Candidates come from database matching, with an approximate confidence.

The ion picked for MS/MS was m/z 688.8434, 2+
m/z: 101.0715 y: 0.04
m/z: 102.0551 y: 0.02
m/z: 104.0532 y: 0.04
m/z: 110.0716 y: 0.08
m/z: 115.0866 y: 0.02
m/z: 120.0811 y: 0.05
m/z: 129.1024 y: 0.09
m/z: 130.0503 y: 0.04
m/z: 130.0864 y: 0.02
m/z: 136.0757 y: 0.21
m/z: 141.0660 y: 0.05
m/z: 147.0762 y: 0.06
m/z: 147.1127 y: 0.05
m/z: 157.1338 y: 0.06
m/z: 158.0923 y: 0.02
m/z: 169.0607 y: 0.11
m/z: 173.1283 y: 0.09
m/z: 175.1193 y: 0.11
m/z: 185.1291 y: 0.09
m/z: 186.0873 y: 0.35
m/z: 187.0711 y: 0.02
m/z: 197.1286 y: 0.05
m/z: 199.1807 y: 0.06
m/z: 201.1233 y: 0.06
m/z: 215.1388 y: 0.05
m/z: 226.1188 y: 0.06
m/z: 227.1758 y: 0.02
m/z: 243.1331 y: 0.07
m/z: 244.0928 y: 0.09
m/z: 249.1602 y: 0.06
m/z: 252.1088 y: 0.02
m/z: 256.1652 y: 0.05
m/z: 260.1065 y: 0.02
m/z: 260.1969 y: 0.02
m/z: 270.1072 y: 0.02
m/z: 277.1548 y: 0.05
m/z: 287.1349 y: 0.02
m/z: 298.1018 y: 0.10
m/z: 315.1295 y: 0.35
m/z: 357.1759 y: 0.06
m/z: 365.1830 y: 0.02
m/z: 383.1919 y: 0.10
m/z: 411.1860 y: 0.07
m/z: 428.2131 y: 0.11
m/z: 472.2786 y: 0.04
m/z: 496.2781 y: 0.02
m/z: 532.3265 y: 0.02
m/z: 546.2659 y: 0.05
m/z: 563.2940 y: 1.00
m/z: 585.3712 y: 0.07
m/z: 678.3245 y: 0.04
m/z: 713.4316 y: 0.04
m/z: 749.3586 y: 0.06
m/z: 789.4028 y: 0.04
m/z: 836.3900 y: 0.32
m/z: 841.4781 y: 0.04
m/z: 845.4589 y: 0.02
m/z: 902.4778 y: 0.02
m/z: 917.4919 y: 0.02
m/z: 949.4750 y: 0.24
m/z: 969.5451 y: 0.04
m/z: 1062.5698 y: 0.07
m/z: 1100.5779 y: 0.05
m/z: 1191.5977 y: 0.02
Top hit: ANELLSADPQYR
How sure: 0.99
Modified residues: none | Formula: C59H93N17O21 | Calculated monoisotopic mass: 1375.6732 Da | Intensity explained: 71% | Neutral mass: 1375.672 Da | Stretches of unproven order: A1-N2, P9-Y11
What each peak is:
m/z: 101.0715 y: 0.04 assignment: imm. Q
m/z: 102.0551 y: 0.02 assignment: imm. E
m/z: 104.0532 y: 0.04 assignment: ?
m/z: 110.0716 y: 0.08 assignment: ?
m/z: 115.0866 y: 0.02 assignment: ?
m/z: 120.0811 y: 0.05 assignment: ?
m/z: 129.1024 y: 0.09 assignment: ?
m/z: 130.0503 y: 0.04 assignment: ?
m/z: 130.0864 y: 0.02 assignment: ?
m/z: 136.0757 y: 0.21 assignment: imm. Y
m/z: 141.0660 y: 0.05 assignment: ?
m/z: 147.0762 y: 0.06 assignment: ?
m/z: 147.1127 y: 0.05 assignment: ?
m/z: 157.1338 y: 0.06 assignment: ?
m/z: 158.0923 y: 0.02 assignment: a2
m/z: 169.0607 y: 0.11 assignment: b2-NH3
m/z: 173.1283 y: 0.09 assignment: LS-CO internal
m/z: 175.1193 y: 0.11 assignment: y1
m/z: 185.1291 y: 0.09 assignment: ?
m/z: 186.0873 y: 0.35 assignment: b2
m/z: 187.0711 y: 0.02 assignment: AD internal
m/z: 197.1286 y: 0.05 assignment: ?
m/z: 199.1807 y: 0.06 assignment: LL-CO internal
m/z: 201.1233 y: 0.06 assignment: LS internal
m/z: 215.1388 y: 0.05 assignment: EL-CO internal
m/z: 226.1188 y: 0.06 assignment: PQ internal
m/z: 227.1758 y: 0.02 assignment: LL internal
m/z: 243.1331 y: 0.07 assignment: EL internal
m/z: 244.0928 y: 0.09 assignment: NE internal
m/z: 249.1602 y: 0.06 assignment: ?
m/z: 252.1088 y: 0.02 assignment: ?
m/z: 256.1652 y: 0.05 assignment: ?
m/z: 260.1065 y: 0.02 assignment: ?
m/z: 260.1969 y: 0.02 assignment: ?
m/z: 270.1072 y: 0.02 assignment: ?
m/z: 277.1548 y: 0.05 assignment: ?
m/z: 287.1349 y: 0.02 assignment: a3
m/z: 298.1018 y: 0.10 assignment: b3-NH3
m/z: 315.1295 y: 0.35 assignment: b3
m/z: 357.1759 y: 0.06 assignment: NEL internal
m/z: 365.1830 y: 0.02 assignment: ?
m/z: 383.1919 y: 0.10 assignment: ?
m/z: 411.1860 y: 0.07 assignment: b4-NH3
m/z: 428.2131 y: 0.11 assignment: b4
m/z: 472.2786 y: 0.04 assignment: ?
m/z: 496.2781 y: 0.02 assignment: ?
m/z: 532.3265 y: 0.02 assignment: ?
m/z: 546.2659 y: 0.05 assignment: y4-NH3
m/z: 563.2940 y: 1.00 assignment: y4
m/z: 585.3712 y: 0.07 assignment: ?
m/z: 678.3245 y: 0.04 assignment: y5
m/z: 713.4316 y: 0.04 assignment: ?
m/z: 749.3586 y: 0.06 assignment: y6
m/z: 789.4028 y: 0.04 assignment: ?
m/z: 836.3900 y: 0.32 assignment: y7
m/z: 841.4781 y: 0.04 assignment: ?
m/z: 845.4589 y: 0.02 assignment: ?
m/z: 902.4778 y: 0.02 assignment: ?
m/z: 917.4919 y: 0.02 assignment: ?
m/z: 949.4750 y: 0.24 assignment: y8
m/z: 969.5451 y: 0.04 assignment: ?
m/z: 1062.5698 y: 0.07 assignment: ?
m/z: 1100.5779 y: 0.05 assignment: ?
m/z: 1191.5977 y: 0.02 assignment: y10

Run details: The digestion used trypsin. The mass spectrometer was Q Exactive.